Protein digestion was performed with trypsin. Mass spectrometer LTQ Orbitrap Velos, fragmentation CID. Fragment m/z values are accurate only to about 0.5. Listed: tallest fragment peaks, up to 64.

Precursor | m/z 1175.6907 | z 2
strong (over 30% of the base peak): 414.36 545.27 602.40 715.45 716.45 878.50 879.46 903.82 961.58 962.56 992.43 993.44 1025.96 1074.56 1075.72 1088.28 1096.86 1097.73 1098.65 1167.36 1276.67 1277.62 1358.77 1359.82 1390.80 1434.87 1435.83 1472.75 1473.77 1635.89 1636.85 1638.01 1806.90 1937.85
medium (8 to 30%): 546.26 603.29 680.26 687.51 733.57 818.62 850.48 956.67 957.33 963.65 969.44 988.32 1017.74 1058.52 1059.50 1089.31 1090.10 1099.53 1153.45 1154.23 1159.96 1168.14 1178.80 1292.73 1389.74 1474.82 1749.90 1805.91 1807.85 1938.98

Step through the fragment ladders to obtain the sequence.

Taking the precursor at m/z 1175.6907 with its charge of 2+, we get a neutral mass of 2349.367 Da.

y series, read from the C-terminus, beginning at water plus a proton (19.018):
y2 733.57: +714.55 = perhaps K(+229.16) + K(+229.16)
y3 961.58: +228.01 = C(+125.05)
y4 1074.56: +112.98 = L/I
y(n) 1358.77: +284.21 = a mass that would fit F + H, or H + M(+15.99), or Q + R
y(n) 1472.75: +113.98 = N
y(n) 1635.89: +163.14 = Y
y(n) 1805.91: +170.02 = a mass that would fit A + V, or G + L/I
Between the last y ion and the whole peptide (MH+): 544.46 = a mass that would fit C(+125.05) + S, or E + W, after taking off the terminal +229.16

b fragments, read from the N-terminus, starting with one proton (1.007):
b2 414.36: +413.35 = a mass that would fit A + L/I, or P + S, after taking off the terminal +229.16
b3 545.27: +130.91 = M
b4 602.40: +57.13 = G
b5 715.45: +113.05 = L/I
b6 878.50: +163.05 = Y
b7 992.43: +113.93 = N
b(n) 1276.67: +284.24 = a mass that would fit F + H, or H + M(+15.99), or Q + R
b(n) 1389.74: +113.07 = L/I
Between the last b ion and the whole peptide (MH+ - H2O): 942.62 = a gap, not read here

That gives [413.35]MGLYN[284.24]LC(nem)[714.55]; these steps do not settle the rest. L is written for L/I.

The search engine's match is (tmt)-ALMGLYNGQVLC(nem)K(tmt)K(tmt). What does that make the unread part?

Gap 413.35 -> (tmt)-AL (413.284)
Gap 284.24 -> GQV (284.148)
Gap 714.55 -> K(tmt)K(tmt) (714.516)
Its calculated mass is 2349.352 Da, and the precursor gives 2349.367.

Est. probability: 99%
Annotation: 733.57 y2 | 961.58 y3 | 1074.56 y4 | 1358.77 y7 | 680.26 y7++ | 1472.75 y8 | 1635.89 y9 | 818.62 y9++ | 1805.91 y11 | 903.82 y11++ | 969.44 y12++ | 414.36 b2 | 545.27 b3 | 602.40 b4 | 715.45 b5 | 878.50 b6 | 992.43 b7 | 1276.67 b10 | 1389.74 b11 | 687.51 a5 | 850.48 a6 | 546.26 b3 iso1 | 603.29 b4 iso1 | 716.45 b5 iso1 | 879.46 b6 iso1 | 962.56 y3 iso1 | 993.44 b7 iso1 | 1075.72 y4 iso1 | 1277.62 b10 iso1